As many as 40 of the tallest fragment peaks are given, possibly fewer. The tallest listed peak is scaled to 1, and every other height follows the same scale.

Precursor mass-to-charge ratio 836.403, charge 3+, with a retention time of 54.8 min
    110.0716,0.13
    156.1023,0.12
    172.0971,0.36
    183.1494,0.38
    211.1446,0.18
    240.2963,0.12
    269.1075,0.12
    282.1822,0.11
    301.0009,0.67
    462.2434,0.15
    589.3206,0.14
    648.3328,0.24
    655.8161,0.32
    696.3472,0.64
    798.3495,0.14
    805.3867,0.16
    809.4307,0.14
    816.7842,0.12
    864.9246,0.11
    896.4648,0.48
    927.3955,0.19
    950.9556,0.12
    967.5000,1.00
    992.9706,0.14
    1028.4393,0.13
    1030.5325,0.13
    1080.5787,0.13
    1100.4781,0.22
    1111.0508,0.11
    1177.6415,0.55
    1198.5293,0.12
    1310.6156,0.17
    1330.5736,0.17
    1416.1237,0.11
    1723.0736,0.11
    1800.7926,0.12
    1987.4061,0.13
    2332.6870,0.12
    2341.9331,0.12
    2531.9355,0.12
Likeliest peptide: M(ox)HQQGK(lac)ETSTNPIASIYAWTR - highly likely
Formula: C108H167N31O36S
Monoisotopic mass: 2506.1911 Da
Matched intensity: 54%
Backbone bonds with an ion: 10 of 20
Residues the ladder does not order: M1-K6, S9-N11, Y17-A18, W19-R21
Marked peaks:
y8: 967.5000
y5: 696.3472
y10: 1177.6415
y7: 896.4648
PI-CO internal: 183.1494
b7: 927.3955
PI internal: 211.1446
b11: 1330.5736
y3: 462.2434
y6: 809.4307
y10 2+: 589.3206
b6: 798.3495
b8: 1028.4393
imm. H: 110.0716
y9: 1080.5787
b10-H2O: 1198.5293
PIA internal: 282.1822

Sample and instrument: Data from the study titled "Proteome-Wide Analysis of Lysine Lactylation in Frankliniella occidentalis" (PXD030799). Source species: Frankliniella sp. BIOUG14947-G11. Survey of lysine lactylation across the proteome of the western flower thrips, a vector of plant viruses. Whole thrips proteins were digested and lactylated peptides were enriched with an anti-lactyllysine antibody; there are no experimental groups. The sample: material: whole insect; extract: anti-lactyllysine immunoaffinity enrichment. Protease: trypsin. MS/MS on Q Exactive HF, fragmentation by HCD.